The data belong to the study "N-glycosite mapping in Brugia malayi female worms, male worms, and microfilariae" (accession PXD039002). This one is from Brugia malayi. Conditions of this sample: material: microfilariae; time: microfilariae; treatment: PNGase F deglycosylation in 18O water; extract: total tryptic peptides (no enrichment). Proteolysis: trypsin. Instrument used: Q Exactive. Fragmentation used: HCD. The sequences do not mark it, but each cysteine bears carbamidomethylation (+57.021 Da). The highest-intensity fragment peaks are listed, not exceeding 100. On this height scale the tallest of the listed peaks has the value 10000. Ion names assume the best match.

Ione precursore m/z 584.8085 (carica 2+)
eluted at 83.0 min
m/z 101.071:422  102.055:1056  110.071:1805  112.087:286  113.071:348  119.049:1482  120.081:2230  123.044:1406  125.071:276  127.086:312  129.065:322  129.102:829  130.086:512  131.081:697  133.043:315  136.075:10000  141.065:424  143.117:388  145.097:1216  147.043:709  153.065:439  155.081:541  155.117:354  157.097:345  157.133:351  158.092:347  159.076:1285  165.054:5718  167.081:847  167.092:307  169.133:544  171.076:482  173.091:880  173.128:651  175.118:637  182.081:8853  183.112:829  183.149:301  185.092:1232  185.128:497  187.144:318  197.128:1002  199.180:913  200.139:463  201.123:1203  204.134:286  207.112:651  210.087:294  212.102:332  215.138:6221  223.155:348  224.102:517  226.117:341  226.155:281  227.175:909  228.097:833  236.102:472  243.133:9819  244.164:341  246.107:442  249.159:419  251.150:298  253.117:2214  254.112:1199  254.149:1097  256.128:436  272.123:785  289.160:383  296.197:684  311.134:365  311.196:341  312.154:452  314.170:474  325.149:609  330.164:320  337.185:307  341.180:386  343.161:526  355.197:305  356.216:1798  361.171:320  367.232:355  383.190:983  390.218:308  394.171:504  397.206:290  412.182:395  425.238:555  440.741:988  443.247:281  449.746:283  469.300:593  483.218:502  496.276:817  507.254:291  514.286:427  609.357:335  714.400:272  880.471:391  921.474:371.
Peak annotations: 182.081 y1 +Y; 253.117 y2 +A; 243.133 b2 +LE; 356.216 b3 +I; 469.300 b4 +L; 714.400 b7 +SAS; 609.357 b6-H2O; 215.138 a2; 131.081 int SA-CO; 141.065 int SA-H2O; 145.097 int TA-CO; 155.081 int TA-H2O; 159.076 int SA; 173.091 int TA; 173.128 int LS-CO; 183.112 int LS-H2O; 199.180 int IL-CO; 201.123 int LS; 227.175 int IL; 228.097 int SAS-H2O; 246.107 int SAS; 361.171 int ASTT; 443.247 int EILS; 102.055 imm E; 136.075 imm Y
ID: LEILSASTTAY
Posterior probability: 99%
Close rivals: n/a
Molecular formula: C52H85N11O19
Calculated mass: 1167.6023 Da
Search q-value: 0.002
Protein match: Dolichyl-diphosphooligosaccharide--protein glycosyltransferase 48 kDa subunit (Bma-ostb-1, A0A0J9Y925)
Protein positions: 194-204
Protein's organism: Brugia malayi
Precursor neutral mass: 1167.602 Da
Specificity: one end was not made by the enzyme
Residues whose order the peaks leave open: L1-E2, S5-S7